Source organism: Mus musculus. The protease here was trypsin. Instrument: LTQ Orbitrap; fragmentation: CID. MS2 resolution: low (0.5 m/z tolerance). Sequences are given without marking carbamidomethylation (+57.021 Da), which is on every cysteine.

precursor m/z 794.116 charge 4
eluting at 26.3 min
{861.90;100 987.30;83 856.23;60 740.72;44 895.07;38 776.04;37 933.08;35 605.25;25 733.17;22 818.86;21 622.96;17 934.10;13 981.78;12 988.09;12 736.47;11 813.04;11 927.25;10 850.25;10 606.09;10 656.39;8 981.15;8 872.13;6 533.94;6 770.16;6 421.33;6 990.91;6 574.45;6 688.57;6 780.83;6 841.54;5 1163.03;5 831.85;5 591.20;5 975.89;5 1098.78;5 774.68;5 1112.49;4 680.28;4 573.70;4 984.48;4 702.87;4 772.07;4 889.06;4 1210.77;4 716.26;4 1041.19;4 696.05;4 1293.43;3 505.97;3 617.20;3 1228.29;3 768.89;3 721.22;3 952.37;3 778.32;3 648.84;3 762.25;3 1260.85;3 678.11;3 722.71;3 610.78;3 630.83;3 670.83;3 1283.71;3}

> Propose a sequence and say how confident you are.
TLYNVEEEDNTPSTHFSPPSSPSM[+15.9949]VVHR - secure, 98%

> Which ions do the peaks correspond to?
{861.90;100[y23^3] 987.30;83[y26^3] 856.23;60[n/a] 740.72;44[n/a] 895.07;38[y24^3] 776.04;37[y21^3] 933.08;35[y25^3] 605.25;25[y11^2] 733.17;22[y20^3] 818.86;21[y22^3] 622.96;17[y17^3] 934.10;13[n/a] 981.78;12[n/a] 988.09;12[n/a] 736.47;11[n/a] 813.04;11[y22-18^3 or y22-17^3] 927.25;10[n/a] 850.25;10[n/a] 606.09;10[n/a] 656.39;8[y18^3] 981.15;8[n/a] 872.13;6[n/a] 533.94;6[n/a] 770.16;6[n/a] 421.33;6[n/a] 990.91;6[n/a] 574.45;6[n/a] 688.57;6[n/a] 780.83;6[n/a] 841.54;5[n/a] 1163.03;5[y21^2] 831.85;5[n/a] 591.20;5[b5] 975.89;5[n/a] 1098.78;5[y20^2] 774.68;5[n/a] 1112.49;4[y10] 680.28;4[n/a] 573.70;4[n/a] 984.48;4[n/a] 702.87;4[n/a] 772.07;4[n/a] 889.06;4[n/a] 1210.77;4[n/a] 716.26;4[n/a] 1041.19;4[y19^2] 696.05;4[n/a] 1293.43;3[n/a] 505.97;3[n/a] 617.20;3[n/a] 1228.29;3[n/a] 768.89;3[n/a] 721.22;3[n/a] 952.37;3[n/a] 778.32;3[n/a] 648.84;3[n/a] 762.25;3[n/a] 1260.85;3[n/a] 678.11;3[n/a] 722.71;3[n/a] 610.78;3[n/a] 630.83;3[n/a] 670.83;3[n/a] 1283.71;3[n/a]}